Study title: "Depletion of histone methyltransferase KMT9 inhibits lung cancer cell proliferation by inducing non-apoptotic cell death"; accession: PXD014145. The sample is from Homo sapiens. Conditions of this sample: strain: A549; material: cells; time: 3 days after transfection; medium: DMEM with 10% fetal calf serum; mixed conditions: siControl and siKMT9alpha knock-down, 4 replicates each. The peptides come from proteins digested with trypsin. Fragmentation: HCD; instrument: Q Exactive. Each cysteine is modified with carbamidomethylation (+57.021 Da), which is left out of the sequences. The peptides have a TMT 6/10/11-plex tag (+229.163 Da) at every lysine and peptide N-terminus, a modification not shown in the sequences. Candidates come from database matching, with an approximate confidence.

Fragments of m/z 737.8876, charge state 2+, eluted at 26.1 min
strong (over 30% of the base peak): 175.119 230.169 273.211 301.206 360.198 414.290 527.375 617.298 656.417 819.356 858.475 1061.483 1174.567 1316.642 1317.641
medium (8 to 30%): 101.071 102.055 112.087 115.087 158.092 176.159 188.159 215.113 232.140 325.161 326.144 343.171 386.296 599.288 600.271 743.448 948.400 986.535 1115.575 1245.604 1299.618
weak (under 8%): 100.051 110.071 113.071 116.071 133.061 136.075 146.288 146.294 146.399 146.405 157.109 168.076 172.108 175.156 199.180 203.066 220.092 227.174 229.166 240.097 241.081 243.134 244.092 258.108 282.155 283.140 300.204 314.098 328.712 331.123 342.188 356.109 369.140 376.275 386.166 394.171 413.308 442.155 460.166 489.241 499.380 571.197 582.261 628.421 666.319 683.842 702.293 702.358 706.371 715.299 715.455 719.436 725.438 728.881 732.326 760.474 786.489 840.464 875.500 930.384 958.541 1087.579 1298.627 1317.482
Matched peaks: {"175.119": "y1", "232.140": "y2", "360.198": "y3", "489.241": "y4", "617.298": "y5", "732.326": "y6", "819.356": "y7", "948.400": "y8", "1061.483": "y9", "1174.567": "y10", "301.206": "b1", "414.290": "b2", "527.375": "b3", "656.417": "b4", "743.448": "b5", "858.475": "b6", "986.535": "b7", "1115.575": "b8", "157.109": "y1-H2O", "158.092": "y1-NH3", "215.113": "y2-NH3", "342.188": "y3-H2O", "343.171": "y3-NH3", "599.288": "y5-H2O", "600.271": "y5-NH3", "715.299": "y6-NH3", "930.384": "y8-H2O", "725.438": "b5-H2O", "840.464": "b6-H2O", "273.211": "a1", "386.296": "a2", "499.380": "a3", "628.421": "a4", "715.455": "a5", "958.541": "a7", "1087.579": "a8", "728.881": "precursor-H2O 2+", "199.180": "int(II-CO)", "203.066": "int(SD)", "227.174": "int(II)", "240.097": "int(QE-H2O)", "243.134": "int(IE)", "244.092": "int(DQ)", "258.108": "int(QE)", "331.123": "int(SDQ)", "386.166": "int(QEQ)", "460.166": "int(ESDQ)", "101.071": "imm Q", "102.055": "imm E", "112.087": "imm R-NH3", "230.169": "intact tag"}
Interpretation: AIIESDQEQGR
Estimated confidence: 0.99
Mods: only the fixed ones
Elemental formula: C58[13C]4H104N17[15N]O23
Monoisotopic mass: 1473.7626 Da
Matched intensity: 74%
Cleavages seen: 10 of 10
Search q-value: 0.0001
Residues the ladder does not order: none